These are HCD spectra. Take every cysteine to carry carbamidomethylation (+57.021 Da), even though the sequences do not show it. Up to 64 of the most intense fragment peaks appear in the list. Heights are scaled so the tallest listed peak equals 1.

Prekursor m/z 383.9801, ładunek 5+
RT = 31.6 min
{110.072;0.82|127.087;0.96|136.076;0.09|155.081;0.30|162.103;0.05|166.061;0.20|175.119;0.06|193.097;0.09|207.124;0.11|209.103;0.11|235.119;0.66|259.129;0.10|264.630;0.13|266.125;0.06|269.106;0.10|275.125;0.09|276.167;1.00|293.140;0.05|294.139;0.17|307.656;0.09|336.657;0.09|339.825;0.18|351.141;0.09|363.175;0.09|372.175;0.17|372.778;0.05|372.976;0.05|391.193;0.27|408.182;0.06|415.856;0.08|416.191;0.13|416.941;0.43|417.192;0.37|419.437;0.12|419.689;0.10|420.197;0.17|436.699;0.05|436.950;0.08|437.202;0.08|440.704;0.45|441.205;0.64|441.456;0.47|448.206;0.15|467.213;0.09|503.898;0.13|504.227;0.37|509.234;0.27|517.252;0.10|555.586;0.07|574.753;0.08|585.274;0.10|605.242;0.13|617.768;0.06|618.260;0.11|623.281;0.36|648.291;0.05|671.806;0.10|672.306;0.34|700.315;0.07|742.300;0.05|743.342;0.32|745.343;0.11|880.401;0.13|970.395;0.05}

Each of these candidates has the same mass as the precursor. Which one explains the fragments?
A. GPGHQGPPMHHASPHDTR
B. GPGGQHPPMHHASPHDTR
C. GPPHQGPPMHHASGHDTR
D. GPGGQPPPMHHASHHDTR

The peptide is GPPHQGPPMHHASGHDTR (C). b and y ions that find a matching peak: 7 for A, 7 for B, 26 for C and 6 for D.

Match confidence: near certain, 99%
Fragment ions: y1 +R = 175.119; y2 +T = 276.167; y3 +D = 391.193; y4(2+) +H = 264.630; y5 +G = 585.274; y5(2+) = 293.140; y6 +S = 672.306; y6(2+) = 336.657; y7 +A = 743.342; y7(2+) = 372.175; y8 +H = 880.401; y8(2+) = 440.704; y8(3+) = 294.139; y9(2+) +H = 509.234; y9(3+) = 339.825; y10(2+) +M = 574.753; y11(2+) +P = 623.281; y11(3+) = 415.856; y12(2+) +P = 671.806; y12(3+) = 448.206; y13(2+) +G = 700.315; y13(3+) = 467.213; y15(3+) +HQ = 555.586; b2 +GP = 155.081; b5 +PHQ = 517.252; b5(2+) = 259.129; b9-H2O(2+) = 441.205; a2 = 127.087; internal PH-CO = 207.124; internal HA = 209.103; internal PH = 235.119; internal HQ = 266.125; internal MH = 269.106; internal HH = 275.125; internal PHQ = 363.175; internal PHQG = 420.197; H immonium = 110.072